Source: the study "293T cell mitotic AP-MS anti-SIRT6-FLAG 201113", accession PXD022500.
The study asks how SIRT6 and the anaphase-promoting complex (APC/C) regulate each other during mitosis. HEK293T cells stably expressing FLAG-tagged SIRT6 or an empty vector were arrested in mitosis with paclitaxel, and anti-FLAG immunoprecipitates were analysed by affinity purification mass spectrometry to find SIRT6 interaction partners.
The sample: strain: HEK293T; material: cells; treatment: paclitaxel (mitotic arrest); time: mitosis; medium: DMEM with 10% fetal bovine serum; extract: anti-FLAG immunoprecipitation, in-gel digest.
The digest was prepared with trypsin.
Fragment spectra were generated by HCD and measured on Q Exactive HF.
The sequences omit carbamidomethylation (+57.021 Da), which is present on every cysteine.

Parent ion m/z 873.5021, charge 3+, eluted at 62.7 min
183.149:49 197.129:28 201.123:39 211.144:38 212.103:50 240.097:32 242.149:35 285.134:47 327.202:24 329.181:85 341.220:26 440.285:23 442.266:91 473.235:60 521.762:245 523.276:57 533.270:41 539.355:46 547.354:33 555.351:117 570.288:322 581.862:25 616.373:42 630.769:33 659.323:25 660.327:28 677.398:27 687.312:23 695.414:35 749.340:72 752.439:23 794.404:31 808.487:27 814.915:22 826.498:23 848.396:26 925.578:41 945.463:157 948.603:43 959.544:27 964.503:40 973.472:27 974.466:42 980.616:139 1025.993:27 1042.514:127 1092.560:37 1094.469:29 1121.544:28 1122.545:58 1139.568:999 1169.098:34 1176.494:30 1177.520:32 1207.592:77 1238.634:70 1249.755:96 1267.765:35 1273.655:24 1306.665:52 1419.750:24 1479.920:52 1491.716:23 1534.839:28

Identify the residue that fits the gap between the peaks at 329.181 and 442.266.
For a gap of 113.085, the match is leucine or isoleucine (L/I), with residue mass 113.084.

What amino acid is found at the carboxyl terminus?
Arginine, written R.

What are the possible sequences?
SLQLLKPSILSSLVPPPVSESSPSR, high

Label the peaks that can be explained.
1139.568 = y11, 570.288 = y11++, 521.762 = y10++, 945.463 = y9, 980.616 = b9, 1042.514 = y10, 555.351 = b5, 1249.755 = b12-H2O, 442.266 = b4, 329.181 = b3, 749.340 = y7, 1238.634 = y12, 473.235 = y9++, 1122.545 = y11-NH3, 1479.920 = b14, 533.270 = y5, 201.123 = b2, 1267.765 = b12, 242.149 = internal-LQ, 547.354 = b10++, 197.129 = internal-VP, 1121.544 = y11-H2O, 581.862 = b11-H2O++

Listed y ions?
y5, y7, y9, y10, y11 and y12.

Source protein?
Isoform 3 of Serine-rich coiled-coil domain-containing protein 2 (CCSER2, Q9H7U1-3), residues 919 to 943.